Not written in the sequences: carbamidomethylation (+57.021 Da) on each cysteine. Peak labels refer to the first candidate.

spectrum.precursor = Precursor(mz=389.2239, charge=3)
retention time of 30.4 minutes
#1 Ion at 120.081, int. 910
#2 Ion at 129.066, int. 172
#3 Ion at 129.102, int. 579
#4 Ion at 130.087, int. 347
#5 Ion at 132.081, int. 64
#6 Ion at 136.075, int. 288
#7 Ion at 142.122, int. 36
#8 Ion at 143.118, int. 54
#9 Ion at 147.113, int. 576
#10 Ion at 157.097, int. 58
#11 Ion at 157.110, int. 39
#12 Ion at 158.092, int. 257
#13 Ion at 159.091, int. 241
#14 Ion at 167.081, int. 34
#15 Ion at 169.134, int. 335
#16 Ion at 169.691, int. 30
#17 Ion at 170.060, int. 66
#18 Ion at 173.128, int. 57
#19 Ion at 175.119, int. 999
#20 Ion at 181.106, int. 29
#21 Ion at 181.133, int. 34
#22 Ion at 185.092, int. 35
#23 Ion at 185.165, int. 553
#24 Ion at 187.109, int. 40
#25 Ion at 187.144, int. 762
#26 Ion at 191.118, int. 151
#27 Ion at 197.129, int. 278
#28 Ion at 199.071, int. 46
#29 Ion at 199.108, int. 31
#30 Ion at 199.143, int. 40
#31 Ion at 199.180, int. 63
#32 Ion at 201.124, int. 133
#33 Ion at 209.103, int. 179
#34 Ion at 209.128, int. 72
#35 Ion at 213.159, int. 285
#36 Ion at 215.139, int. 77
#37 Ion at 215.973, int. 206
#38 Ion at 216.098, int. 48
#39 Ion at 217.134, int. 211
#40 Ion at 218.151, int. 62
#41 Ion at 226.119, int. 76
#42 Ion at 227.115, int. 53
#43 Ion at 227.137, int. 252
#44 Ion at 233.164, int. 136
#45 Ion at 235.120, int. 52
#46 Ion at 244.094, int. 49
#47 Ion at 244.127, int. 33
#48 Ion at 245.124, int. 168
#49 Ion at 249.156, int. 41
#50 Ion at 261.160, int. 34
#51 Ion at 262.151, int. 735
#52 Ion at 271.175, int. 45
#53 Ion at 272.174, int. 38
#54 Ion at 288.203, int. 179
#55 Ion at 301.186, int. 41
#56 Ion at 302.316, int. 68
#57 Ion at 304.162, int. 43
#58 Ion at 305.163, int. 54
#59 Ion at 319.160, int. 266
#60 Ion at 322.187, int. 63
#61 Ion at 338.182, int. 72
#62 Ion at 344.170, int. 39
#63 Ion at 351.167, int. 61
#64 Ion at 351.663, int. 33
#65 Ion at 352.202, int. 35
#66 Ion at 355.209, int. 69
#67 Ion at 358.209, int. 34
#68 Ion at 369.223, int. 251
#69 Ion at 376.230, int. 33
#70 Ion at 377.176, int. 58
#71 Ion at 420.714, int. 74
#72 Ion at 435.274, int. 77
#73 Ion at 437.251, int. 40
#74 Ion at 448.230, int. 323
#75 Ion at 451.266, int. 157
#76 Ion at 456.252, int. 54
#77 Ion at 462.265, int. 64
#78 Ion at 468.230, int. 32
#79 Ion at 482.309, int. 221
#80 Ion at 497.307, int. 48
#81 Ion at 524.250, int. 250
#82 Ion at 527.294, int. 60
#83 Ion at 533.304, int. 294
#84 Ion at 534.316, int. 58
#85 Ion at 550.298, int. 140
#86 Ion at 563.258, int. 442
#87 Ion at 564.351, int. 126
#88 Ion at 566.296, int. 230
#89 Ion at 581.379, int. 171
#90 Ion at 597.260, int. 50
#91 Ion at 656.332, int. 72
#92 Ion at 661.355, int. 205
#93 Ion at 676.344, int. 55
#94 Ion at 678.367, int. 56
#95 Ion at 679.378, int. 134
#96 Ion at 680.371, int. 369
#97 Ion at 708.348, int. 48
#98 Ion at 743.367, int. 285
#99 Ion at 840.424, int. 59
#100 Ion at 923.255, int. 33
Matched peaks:
y1+ +K: 147.113
y2+ +A: 218.151
y3+ +H: 355.209
y4+ +T: 456.252
y5+ +A: 527.294
y6+ +E: 656.332
y7+ +S: 743.367
y8+ +P: 840.424
y8++: 420.714
b2+ +VL: 213.159
y1-H2O+: 129.102
y1-NH3+: 130.087
y2-NH3+: 201.124
y3-NH3+: 338.182
a2+: 185.165
Top candidate: VLLPSEATHAK
Est. probability: 99%
Modifications: none
Chemical formula: C52H88N14O16
Calculated monoisotopic mass: 1164.6503 Da
Matched intensity: 21%
Cleavages seen: 9 of 10
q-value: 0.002
Source protein: TRPM8 channel-associated factor 3 (Tcaf3, Q6QR59)
Position in protein: 550-560
Protein's organism: Mus musculus

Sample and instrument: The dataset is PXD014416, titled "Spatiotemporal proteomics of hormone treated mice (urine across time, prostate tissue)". Biological source: Mus musculus. The sample: material: prostate; treatment: untreated; time: 8 weeks. Enzymatic digestion was performed using trypsin. Instrument: Q Exactive (fragmentation by HCD).